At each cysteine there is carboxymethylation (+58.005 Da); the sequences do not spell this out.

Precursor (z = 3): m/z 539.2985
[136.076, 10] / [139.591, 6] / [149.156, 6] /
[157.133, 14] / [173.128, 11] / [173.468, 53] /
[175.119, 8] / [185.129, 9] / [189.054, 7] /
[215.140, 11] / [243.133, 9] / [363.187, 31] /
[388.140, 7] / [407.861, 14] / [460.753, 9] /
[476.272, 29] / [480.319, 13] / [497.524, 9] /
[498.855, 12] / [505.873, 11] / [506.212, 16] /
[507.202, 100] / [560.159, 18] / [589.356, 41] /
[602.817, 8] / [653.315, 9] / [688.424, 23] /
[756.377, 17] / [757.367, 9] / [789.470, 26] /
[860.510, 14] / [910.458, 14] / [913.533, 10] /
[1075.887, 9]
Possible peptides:
1) LALEEEAATVLISEK - 0.99
PTMs: none
Calculated monoisotopic mass: 1614.8716 Da
Mass error: +1.3 ppm
Matched intensity: 38%
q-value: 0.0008
Observed mass: 1614.874 Da
What each peak is: [(589.356, "y5"), (363.187, "y3"), (476.272, "y4"), (789.470, "y7"), (688.424, "y6"), (756.377, "b7"), (910.458, "b9-18"), (157.133, "a2"), (860.510, "y8"), (913.533, "y9-18"), (185.129, "b2")]

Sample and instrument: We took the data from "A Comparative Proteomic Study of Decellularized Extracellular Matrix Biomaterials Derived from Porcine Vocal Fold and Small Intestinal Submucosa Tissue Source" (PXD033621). The biological material was derived from Sus scrofa. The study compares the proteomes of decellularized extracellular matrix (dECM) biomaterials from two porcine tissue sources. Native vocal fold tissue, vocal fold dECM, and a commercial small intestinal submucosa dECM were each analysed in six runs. The sample: material: vocal fold; treatment: decellularized. The protease here was trypsin. Tandem mass spectra were obtained on Orbitrap Fusion.